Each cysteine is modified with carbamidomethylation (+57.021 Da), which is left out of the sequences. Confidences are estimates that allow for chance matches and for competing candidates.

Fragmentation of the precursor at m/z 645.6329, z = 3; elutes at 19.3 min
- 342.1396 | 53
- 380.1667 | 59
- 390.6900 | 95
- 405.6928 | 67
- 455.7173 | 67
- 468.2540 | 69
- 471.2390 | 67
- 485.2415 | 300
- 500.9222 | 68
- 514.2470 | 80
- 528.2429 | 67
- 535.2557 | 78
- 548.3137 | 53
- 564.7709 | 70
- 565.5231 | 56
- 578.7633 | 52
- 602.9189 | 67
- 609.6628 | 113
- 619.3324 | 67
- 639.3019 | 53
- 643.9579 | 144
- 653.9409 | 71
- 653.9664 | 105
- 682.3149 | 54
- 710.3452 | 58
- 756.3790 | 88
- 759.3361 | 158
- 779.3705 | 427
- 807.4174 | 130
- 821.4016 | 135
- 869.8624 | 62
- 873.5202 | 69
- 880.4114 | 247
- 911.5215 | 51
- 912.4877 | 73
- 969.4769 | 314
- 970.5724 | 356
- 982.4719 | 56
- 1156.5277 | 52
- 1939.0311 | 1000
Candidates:
1. RPVDPEDAFEPFGW(+15.99)EK, 0.35
2. anything else, 0.65
Peaks accounted for: b4 at 468.2540 | b9(2+) at 514.2470 | y8(2+) at 528.2429 | y4 at 535.2557 | b10(2+) at 578.7633 | y5 at 682.3149 | y6 at 779.3705 | b8 at 880.4114 | b10 at 1156.5277

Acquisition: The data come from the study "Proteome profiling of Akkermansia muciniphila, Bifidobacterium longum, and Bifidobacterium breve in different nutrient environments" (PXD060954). The sample was sourced from Akkermansia muciniphila ATCC BAA-835. Peptides were generated by digestion with trypsin. Instrument for these spectra: timsTOF Pro.